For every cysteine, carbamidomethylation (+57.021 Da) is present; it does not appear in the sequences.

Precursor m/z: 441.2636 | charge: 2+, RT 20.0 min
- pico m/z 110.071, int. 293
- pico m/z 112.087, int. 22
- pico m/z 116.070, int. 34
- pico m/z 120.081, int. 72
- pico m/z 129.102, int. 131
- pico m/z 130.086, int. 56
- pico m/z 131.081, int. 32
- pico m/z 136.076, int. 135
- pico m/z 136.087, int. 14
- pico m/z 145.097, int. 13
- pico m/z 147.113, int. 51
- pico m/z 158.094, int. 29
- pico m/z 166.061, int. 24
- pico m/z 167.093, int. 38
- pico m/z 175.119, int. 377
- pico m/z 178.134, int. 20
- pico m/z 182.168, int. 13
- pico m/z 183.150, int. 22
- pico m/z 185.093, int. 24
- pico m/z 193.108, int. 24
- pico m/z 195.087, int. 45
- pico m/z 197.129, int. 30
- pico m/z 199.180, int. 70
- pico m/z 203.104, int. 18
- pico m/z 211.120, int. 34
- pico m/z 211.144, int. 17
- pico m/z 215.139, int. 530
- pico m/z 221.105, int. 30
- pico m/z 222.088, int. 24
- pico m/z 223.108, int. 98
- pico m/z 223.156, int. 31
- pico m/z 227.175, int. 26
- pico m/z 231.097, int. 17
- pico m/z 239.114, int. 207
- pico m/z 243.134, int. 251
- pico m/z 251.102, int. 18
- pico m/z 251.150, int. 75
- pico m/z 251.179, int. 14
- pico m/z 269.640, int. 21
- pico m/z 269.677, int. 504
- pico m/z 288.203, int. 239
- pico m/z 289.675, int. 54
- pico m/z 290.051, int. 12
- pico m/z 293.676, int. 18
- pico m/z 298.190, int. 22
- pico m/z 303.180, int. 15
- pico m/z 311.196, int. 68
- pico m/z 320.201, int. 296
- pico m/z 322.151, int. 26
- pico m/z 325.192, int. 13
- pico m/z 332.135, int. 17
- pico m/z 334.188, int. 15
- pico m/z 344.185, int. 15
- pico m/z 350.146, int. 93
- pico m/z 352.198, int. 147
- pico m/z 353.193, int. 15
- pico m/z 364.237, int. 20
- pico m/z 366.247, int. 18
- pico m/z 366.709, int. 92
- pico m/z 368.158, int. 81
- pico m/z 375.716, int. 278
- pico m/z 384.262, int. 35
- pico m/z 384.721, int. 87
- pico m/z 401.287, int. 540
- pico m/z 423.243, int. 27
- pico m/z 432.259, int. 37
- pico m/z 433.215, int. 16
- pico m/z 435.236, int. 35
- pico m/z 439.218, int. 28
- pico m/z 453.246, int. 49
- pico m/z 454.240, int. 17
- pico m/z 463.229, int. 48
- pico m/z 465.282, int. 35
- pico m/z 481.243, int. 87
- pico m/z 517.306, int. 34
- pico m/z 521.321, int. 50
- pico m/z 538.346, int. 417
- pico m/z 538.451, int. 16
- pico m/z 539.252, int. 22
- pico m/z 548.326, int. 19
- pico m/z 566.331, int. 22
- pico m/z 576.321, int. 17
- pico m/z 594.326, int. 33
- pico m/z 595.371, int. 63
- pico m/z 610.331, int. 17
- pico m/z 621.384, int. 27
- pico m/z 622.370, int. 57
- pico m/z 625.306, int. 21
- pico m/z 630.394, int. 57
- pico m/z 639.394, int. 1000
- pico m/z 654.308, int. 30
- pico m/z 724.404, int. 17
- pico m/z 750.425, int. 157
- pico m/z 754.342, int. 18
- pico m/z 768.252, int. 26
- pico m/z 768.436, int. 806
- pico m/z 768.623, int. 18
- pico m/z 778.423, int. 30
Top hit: IETHLIR
P(correct): 0.99
PTMs: none; Calculated mass: 880.5131 Da; Precursor mass error: -0.5 ppm; Matched intensity: 80%; Backbone bonds with an ion: 6 of 6; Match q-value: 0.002; Taxon: Homo sapiens; Measured neutral mass: 880.513 Da; Peptide ends: one end was not made by the enzyme
Explained peaks:
- immonium H, 110.071
- immonium R-NH3, 112.087
- y1-NH3, 158.094
- y1, 175.119
- internal LI-CO, 199.180
- internal ET-CO, 203.104
- internal TH-CO, 211.120
- a2, 215.139
- internal TH-H2O, 221.105
- internal HL-CO, 223.156
- internal LI, 227.175
- internal ET, 231.097
- internal TH, 239.114
- b2, 243.134
- internal HL, 251.150
- y4++, 269.677
- y2, 288.203
- y5-H2O++, 311.196
- y5++, 320.201
- internal THL-H2O, 334.188
- b3, 344.185
- internal ETH-H2O, 350.146
- internal THL, 352.198
- internal HLI, 364.237
- internal ETH, 368.158
- y6-H2O++, 375.716
- y3-NH3, 384.262
- y6++, 384.721
- y3, 401.287
- prec-H2O++, 432.259
- a4, 453.246
- b4-H2O, 463.229
- internal THLI, 465.282
- b4, 481.243
- y4-NH3, 521.321
- y4, 538.346
- a5, 566.331
- b5, 594.326
- y5-H2O, 621.384
- y5-NH3, 622.370
- y5, 639.394
- y6-H2O, 750.425
- y6, 768.436

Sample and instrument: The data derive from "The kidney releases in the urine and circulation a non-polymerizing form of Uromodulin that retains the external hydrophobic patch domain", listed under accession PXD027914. Species: Homo sapiens. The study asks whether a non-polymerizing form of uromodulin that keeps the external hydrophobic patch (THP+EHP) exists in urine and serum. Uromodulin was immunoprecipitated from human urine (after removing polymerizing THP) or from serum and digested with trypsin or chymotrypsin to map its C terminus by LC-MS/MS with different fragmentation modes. Proteins were cut into peptides with trypsin. Frag. method: HCD.